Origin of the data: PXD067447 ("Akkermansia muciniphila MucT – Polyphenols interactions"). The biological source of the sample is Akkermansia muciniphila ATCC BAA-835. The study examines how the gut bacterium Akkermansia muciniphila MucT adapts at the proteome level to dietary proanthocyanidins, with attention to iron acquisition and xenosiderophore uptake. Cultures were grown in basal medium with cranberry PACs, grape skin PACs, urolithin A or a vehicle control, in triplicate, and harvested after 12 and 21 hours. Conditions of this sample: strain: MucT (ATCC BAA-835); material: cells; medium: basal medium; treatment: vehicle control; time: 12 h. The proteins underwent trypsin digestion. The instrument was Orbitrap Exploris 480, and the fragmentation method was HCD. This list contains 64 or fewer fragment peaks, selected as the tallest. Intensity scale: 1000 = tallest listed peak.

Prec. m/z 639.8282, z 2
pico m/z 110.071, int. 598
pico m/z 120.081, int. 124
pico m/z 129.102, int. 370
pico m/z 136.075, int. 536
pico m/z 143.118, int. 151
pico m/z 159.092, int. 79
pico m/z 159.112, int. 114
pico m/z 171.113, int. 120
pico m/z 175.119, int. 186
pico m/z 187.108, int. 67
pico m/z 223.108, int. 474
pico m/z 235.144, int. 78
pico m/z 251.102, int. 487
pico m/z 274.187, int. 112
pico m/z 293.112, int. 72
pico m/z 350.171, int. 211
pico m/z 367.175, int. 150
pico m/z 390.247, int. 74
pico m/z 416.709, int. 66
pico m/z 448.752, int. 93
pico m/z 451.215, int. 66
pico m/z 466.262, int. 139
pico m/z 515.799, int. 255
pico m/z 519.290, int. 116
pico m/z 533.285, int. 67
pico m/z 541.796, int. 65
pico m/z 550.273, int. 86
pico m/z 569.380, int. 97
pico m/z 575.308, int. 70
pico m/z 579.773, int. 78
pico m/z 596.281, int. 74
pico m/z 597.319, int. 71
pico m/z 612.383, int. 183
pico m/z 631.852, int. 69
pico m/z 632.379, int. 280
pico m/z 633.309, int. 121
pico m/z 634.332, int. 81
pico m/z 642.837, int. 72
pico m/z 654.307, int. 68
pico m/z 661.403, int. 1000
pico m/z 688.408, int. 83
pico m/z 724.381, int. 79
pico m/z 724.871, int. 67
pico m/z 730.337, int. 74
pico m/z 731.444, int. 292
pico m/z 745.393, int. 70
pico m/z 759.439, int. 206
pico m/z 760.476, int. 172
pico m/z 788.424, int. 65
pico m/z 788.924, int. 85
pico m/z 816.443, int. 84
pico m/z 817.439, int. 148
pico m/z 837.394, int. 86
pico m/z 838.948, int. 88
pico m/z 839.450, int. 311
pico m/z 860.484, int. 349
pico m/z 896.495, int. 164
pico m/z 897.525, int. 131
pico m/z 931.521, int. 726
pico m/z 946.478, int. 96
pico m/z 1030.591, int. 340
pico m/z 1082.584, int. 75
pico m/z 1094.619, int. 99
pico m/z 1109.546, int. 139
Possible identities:
- AVYEALGWDVR (fairly high)
Modifications: none | Calculated mass: 1277.6404 Da | Matched intensity: 12% | Bonds covered: 5 of 10 | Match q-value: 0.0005 | Source protein: Transketolase (Amuc_0530, B2UNZ8) | Organism: Akkermansia muciniphila | Observed mass: 1277.642 Da | Residues the ladder does not order: A1-V2, Y3-E4, L6-D9
Fragment matches:
immonium Y: 136.075
a2: 143.118
immonium W: 159.092
b2: 171.113
y1: 175.119
y2: 274.187
y6: 745.393
y7: 816.443